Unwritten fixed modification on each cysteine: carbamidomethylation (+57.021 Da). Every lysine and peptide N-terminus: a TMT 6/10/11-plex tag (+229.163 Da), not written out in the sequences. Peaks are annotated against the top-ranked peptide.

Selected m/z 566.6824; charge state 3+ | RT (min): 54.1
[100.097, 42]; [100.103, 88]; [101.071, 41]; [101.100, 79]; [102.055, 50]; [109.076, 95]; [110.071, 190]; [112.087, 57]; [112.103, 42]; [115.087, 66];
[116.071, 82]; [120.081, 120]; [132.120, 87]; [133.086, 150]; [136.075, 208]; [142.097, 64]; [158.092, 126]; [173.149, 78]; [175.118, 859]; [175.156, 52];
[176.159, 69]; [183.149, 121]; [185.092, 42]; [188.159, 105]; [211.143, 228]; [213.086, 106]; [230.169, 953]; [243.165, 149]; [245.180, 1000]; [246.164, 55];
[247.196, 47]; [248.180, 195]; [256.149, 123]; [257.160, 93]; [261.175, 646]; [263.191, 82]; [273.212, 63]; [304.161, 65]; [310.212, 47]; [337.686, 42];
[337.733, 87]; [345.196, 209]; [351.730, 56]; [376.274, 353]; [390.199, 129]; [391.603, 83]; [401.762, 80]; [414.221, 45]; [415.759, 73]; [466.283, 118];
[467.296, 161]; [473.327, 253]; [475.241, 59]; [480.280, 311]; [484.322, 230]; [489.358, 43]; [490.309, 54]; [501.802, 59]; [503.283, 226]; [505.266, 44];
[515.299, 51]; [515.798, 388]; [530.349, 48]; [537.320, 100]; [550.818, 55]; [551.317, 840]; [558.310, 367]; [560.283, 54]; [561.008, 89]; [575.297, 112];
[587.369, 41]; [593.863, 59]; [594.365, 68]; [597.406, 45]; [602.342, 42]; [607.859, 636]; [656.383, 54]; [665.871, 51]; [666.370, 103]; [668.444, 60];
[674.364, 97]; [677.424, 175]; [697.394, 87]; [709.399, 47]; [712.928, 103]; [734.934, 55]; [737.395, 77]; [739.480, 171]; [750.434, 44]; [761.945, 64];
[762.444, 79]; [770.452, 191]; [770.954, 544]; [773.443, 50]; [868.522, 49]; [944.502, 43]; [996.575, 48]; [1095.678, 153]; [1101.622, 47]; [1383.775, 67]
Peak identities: 175.118 = y1 +R, 484.322 = y4 +PLV, 597.406 = y5 +I, 668.444 = y6 +A, 739.480 = y7 +A, 868.522 = y8 +E, 996.575 = y9 +Q, 677.424 = y10++ +K, 345.196 = b1 +D, 351.730 = b2++ +K, 415.759 = b3++ +Q, 480.280 = b4++ +E, 515.798 = b5++ +A, 1101.622 = b6 +A, 551.317 = b6++, 607.859 = b7++ +I, 656.383 = b8++ +P, 712.928 = b9++ +L, 158.092 = y1-NH3, 257.160 = y2-NH3, 467.296 = y4-NH3, 561.008 = parent-NH3+++, 310.212 = internal PLV, 101.071 = immonium Q, 102.055 = immonium E, 112.087 = immonium R-NH3, 230.169 = whole tag
Best candidate: DKQEAAIPLVR [confident]
Modified residues: only the fixed ones | Chemical formula: C70[13C]8H134N18[15N]2O21 | Matched intensity: 40% | Cleavages seen: 10 of 10 | Residues whose order the peaks leave open: none

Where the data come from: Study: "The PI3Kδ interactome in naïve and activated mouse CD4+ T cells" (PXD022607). Species sampled: Mus musculus. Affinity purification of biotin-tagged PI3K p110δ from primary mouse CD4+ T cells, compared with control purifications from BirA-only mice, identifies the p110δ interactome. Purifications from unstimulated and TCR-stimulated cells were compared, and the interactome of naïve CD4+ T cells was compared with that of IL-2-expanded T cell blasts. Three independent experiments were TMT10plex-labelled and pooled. The sample: material: CD4+ T cell blasts; extract: streptavidin affinity purification; mixed: p110δ-AviTag vs control pull-down, unstimulated vs TCR-stimulated. Proteolysis was carried out with trypsin. MS/MS on Q Exactive Plus, fragmentation by HCD.